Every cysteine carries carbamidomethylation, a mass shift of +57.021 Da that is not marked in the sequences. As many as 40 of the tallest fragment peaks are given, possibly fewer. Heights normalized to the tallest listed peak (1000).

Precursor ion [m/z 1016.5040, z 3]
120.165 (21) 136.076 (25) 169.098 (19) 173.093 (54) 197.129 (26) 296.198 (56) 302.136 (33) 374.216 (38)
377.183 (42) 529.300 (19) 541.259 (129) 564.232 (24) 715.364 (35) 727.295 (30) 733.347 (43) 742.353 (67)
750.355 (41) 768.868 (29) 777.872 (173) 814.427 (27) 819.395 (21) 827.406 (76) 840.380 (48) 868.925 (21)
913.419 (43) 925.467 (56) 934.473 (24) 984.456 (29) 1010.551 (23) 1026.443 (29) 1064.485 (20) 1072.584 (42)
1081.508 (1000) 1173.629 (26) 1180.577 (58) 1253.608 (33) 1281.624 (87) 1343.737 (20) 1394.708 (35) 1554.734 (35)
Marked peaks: 374.216 (y3 +AQR) | 750.355 (y6 +FND) | 913.419 (y7 +Y) | 984.456 (y8 +A) | 1081.508 (y9 +P) | 541.259 (y9²⁺) | 1180.577 (y10 +V) | 1281.624 (y11 +T) | 1394.708 (y12 +I) | 564.232 (b5) | 727.295 (b6 +Y) | 840.380 (b7 +L) | 1026.443 (b9 +GE) | 1253.608 (b11 +KV) | 742.353 (b13²⁺ +TE) | 1554.734 (b14 +A) | 777.872 (b14²⁺) | 827.406 (b15²⁺ +V) | 934.473 (b17²⁺ +IT) | 1064.485 (y9-NH3) | 733.347 (b13-H2O²⁺) | 768.868 (b14-H2O²⁺) | 925.467 (b17-H2O²⁺) | 169.098 (PA internal) | 197.129 (VP internal) | 302.136 (TEA internal) | 136.076 (immonium Y)
Top candidate: AYAEEYLGEKVTEAVITVPAYFNDAQR (confidence 99%)
Modifications: none | Elemental formula: C138H207N33O45 | Monoisotopic mass: 3046.4924 Da | Intensity explained: 85% | Cleavages seen: 15 of 26 | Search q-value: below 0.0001 | Observed mass: 3046.490 Da | Order taken from the database: A1-E5, G8-E9, K10-V11, T12-E13, F22-D24, A25-R27

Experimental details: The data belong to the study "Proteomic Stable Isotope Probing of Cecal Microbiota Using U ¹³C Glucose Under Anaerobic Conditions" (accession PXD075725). The sample: organism: mouse cecal microbiota; treatment: 100% U-13C glucose labelling; medium: deoxygenated M9 medium with 0.3 g/L sodium thioglycolate; setting: anaerobic incubation. The protease here was trypsin. Acquisition: HCD on Orbitrap Fusion Lumos.